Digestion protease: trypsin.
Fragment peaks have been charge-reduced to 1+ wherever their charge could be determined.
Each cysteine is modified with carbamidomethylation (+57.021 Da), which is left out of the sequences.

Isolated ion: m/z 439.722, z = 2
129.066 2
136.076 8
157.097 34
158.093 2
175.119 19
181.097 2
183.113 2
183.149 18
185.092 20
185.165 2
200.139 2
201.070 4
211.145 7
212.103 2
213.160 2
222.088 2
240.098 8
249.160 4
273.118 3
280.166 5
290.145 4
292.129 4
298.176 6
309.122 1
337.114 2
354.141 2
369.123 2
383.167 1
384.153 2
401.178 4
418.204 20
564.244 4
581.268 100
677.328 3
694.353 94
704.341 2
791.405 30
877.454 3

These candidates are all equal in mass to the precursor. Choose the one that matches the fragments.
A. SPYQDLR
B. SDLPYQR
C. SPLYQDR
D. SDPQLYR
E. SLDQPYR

Candidate C. Count of matched b and y ions: 4 for A, 2 for B, 8 for C, 2 for D and 2 for E.

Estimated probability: 0.99
Fragment ions: 175.12 [y1] | 290.15 [y2] | 418.20 [y3] | 581.27 [y4] | 694.35 [y5] | 791.41 [y6] | 185.09 [b2] | 298.18 [b3] | 158.09 [y1-NH3] | 273.12 [y2-NH3] | 401.18 [y3-NH3] | 564.24 [y4-NH3] | 677.33 [y5-NH3] | 280.17 [b3-H2O] | 157.10 [a2] | 183.15 [internal PL-CO] | 211.15 [internal PL] | 292.13 [internal YQ] | 136.08 [imm. Y]